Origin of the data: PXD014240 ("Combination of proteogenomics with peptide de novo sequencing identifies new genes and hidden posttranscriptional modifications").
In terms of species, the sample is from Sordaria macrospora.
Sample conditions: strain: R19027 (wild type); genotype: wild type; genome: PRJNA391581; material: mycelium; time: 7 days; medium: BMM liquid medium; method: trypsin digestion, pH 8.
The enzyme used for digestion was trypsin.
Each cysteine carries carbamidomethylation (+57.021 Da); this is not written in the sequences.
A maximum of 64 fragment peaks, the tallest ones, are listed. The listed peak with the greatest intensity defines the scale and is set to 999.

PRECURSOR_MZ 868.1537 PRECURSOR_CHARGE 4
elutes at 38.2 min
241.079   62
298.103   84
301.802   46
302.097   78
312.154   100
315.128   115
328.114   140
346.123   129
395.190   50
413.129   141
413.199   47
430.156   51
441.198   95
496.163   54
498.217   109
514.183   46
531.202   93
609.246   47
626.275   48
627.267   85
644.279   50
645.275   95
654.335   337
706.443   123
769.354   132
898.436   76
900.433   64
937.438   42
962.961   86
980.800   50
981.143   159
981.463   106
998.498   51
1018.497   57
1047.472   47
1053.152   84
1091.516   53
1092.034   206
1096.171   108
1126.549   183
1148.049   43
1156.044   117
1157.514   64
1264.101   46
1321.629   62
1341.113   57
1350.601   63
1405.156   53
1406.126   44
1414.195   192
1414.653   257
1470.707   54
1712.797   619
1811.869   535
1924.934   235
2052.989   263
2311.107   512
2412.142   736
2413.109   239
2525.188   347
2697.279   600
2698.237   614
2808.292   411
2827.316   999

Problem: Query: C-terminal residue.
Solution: That is arginine (R).

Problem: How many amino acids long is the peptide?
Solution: Length: 30 residues.

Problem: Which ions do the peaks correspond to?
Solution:
  298.10 b3-NH3
  302.10 int. EGD
  315.13 b3
  328.11 int. EDT-H2O
  346.12 int. EDT
  413.13 b4-NH3
  430.16 b4
  514.18 b5-NH3
  531.20 b5
  626.28 b6-H2O
  627.27 b6-NH3
  644.28 b6
  654.34 y5
  769.35 y6
  962.96 y16++
  981.46 y8-NH3
  998.50 y8
  1018.50 y17-NH3++
  1091.52 y18++
  1126.55 y9
  1156.04 y19++
  1405.16 y24-NH3++
  1712.80 y14
  1811.87 y15
  1924.93 y16
  2052.99 y17
  2311.11 y19
  2412.14 y20
  2525.19 y21
  2697.28 y23
  2808.29 y24-H2O

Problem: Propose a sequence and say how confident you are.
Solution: GQEDTIEGDLTEEQLVSNRNDQTKDNEVHR (0.98)